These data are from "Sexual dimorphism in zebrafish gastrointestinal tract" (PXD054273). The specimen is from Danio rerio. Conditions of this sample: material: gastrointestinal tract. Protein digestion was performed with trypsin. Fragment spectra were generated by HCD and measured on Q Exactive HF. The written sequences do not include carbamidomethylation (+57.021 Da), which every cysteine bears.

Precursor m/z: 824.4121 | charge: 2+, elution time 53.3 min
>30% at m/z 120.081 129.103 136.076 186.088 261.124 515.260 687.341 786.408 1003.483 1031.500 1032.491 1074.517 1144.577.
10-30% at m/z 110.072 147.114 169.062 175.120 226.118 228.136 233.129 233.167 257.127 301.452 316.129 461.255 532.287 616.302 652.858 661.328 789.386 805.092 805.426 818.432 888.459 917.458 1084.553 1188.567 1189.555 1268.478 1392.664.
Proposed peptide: GVSPYINMVATPENR (prob. 0.99)
Theoretical neutral mass: 1646.8086 Da | Precursor error: +0.6 ppm | Explained intensity: 46% | Bond coverage: 8 of 14 | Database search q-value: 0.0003 | Source protein: chitinase (chia.1, Q7ZVF1) | Taxon: Danio rerio | Neutral mass: 1646.810 Da
Peak annotations:
129.10,a2
136.08,immonium Y
175.12,y1
226.12,b3-H2O
228.14,internal IN
233.13,internal PY-CO
261.12,internal PY
515.26,y4
616.30,y5
687.34,y6
786.41,y7
917.46,y8
1031.50,y9
1144.58,y10